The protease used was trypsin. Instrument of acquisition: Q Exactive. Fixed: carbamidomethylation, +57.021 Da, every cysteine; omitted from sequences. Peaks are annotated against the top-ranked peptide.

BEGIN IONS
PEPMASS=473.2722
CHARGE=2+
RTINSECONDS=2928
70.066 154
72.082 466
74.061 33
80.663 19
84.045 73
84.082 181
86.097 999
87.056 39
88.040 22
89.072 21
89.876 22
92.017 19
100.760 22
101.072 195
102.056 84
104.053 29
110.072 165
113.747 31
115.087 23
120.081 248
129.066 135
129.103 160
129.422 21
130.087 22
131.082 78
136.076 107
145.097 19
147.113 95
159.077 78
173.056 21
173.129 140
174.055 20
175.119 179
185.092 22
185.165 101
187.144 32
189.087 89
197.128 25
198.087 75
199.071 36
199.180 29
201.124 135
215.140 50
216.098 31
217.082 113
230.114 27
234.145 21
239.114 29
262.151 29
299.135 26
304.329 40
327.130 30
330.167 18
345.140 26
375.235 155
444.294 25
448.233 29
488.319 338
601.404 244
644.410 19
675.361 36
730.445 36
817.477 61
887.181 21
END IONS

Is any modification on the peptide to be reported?
No, nothing to report.

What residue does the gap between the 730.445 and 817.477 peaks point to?
The distance between the peaks is 87.032, which fits the residue mass of serine (S), 87.032.

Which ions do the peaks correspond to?
imm(E-H2O) = 84.045; imm(L/I) = 86.097; a2 = 101.072; imm(E) = 102.056; b2 = 129.066; internal AS-CO = 131.082; internal AS = 159.077; internal LS-CO = 173.129; y1 = 175.119; internal SE-CO = 189.087; b3-H2O = 198.087; internal SE-H2O = 199.071; internal LS = 201.124; b3 = 216.098; internal SE = 217.082; y2 = 262.151; b4-H2O = 327.130; internal SEI = 330.167; b4 = 345.140; y3 = 375.235; y4 = 488.319; y5 = 601.404; y6 = 730.445; y7 = 817.477

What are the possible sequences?
GASEIILSR, 99%

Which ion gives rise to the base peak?
m/z 86.097 = imm(L/I); the immonium ion of leucine or isoleucine.

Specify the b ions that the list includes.
b2, b3 and b4.

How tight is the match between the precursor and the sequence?
The expected m/z is 473.2718, making the error +0.8 ppm.